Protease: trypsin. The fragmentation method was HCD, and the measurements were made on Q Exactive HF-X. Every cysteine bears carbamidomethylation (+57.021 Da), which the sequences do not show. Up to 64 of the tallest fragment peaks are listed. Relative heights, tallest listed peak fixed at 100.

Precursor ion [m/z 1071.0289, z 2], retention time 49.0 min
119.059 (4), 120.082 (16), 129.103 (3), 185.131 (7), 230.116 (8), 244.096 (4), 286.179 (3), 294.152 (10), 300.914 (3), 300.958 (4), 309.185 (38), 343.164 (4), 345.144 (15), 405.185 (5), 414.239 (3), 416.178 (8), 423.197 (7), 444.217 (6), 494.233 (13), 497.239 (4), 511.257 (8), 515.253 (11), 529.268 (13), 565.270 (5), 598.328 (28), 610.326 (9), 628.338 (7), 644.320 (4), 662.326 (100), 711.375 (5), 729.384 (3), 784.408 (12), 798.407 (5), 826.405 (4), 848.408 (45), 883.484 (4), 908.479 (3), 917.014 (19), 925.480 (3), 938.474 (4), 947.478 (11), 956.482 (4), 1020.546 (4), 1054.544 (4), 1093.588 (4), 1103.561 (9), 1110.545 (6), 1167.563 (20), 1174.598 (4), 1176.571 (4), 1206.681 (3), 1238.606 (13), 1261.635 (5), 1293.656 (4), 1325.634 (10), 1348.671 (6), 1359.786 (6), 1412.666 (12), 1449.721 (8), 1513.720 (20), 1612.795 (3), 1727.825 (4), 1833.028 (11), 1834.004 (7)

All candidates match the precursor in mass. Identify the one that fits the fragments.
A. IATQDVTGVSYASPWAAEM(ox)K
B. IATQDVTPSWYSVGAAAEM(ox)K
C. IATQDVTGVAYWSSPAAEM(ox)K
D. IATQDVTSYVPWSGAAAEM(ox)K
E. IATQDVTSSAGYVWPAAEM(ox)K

E. b and y ions matched: 16 for A, 14 for B, 15 for C, 15 for D and 22 for E.

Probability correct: 0.99
Identified fragments: 129.103 y1-H2O+; 185.131 b2+; 230.116 int TQ; 244.096 int QD; 286.179 b3+; 294.152 y2+; 343.164 int QDV; 345.144 int TQD; 405.185 y3-H2O+; 414.239 b4+; 423.197 y3+; 444.217 int TQDV; 494.233 y4+; 511.257 b5-H2O+; 529.268 b5+; 565.270 y5+; 598.328 y6-CH4SO+; 610.326 b6-H2O+; 628.338 b6+; 644.320 y6-H2O+; 662.326 y6+; 711.375 b7-H2O+; 729.384 b7+; 784.408 y7-CH4SO+; 798.407 b8-H2O+; 848.408 y7+; 883.484 y8-CH4SO+; 947.478 y8+; 956.482 b10-H2O+; 1103.561 y10-CH4SO+; 1110.545 y9+; 1167.563 y10+; 1174.598 y11-CH4SO+; 1176.571 b12-H2O+; 1238.606 y11+; 1261.635 y12-CH4SO+; 1293.656 b13+; 1325.634 y12+; 1348.671 y13-CH4SO+; 1412.666 y13+; 1449.721 y14-CH4SO+; 1513.720 y14+; 1612.795 y15+; 1727.825 y16+